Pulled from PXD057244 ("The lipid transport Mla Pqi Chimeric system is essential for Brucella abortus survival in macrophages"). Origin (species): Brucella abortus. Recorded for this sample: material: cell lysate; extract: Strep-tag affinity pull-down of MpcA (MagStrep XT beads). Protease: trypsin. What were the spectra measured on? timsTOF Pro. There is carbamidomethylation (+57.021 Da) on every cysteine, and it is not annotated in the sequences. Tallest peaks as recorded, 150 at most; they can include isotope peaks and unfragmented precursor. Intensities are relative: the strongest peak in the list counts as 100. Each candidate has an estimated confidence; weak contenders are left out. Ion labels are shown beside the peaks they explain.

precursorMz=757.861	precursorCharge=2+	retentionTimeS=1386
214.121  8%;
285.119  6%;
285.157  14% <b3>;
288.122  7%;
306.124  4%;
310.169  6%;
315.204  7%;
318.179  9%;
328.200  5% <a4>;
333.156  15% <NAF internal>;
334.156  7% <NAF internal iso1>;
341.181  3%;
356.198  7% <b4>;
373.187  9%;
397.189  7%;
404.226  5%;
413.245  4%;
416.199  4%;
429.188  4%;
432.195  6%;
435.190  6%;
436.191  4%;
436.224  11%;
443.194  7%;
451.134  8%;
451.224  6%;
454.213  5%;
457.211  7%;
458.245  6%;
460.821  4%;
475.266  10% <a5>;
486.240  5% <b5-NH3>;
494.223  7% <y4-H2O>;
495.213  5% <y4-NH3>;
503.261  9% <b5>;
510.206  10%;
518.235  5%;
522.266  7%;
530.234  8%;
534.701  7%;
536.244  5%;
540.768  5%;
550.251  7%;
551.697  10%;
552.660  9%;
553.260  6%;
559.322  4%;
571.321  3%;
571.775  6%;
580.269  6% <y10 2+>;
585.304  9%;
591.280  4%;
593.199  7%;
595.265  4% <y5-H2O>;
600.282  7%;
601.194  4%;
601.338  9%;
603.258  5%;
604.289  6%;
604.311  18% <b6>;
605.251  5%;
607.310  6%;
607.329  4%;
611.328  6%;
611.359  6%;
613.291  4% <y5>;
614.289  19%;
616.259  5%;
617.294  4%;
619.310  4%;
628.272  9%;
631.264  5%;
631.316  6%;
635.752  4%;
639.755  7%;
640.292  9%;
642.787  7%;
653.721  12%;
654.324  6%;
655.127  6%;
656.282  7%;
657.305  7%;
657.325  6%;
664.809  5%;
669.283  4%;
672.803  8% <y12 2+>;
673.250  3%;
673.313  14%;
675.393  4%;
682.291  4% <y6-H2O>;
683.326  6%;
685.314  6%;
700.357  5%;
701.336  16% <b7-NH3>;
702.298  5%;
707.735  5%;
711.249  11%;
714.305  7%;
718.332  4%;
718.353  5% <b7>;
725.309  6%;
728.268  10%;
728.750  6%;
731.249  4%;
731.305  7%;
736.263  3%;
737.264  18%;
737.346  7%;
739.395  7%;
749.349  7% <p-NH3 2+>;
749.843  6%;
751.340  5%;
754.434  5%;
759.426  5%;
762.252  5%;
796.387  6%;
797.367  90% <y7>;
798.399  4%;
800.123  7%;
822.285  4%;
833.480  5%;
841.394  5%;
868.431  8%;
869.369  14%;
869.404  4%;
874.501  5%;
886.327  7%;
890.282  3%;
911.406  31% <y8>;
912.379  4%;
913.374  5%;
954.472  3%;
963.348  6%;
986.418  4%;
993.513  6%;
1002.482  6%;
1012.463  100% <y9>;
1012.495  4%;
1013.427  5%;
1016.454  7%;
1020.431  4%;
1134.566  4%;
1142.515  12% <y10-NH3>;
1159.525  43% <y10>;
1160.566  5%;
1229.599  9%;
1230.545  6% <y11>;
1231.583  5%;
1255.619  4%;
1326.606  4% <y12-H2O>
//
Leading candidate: AVNAFTNPSTN[+0.9840]SYK (confidence 65%); alternatively AVNAFTN[+0.9840]PSTNSYK (confidence 5%); alternatively none of these (confidence 30%)
Observed mass: 1513.707 Da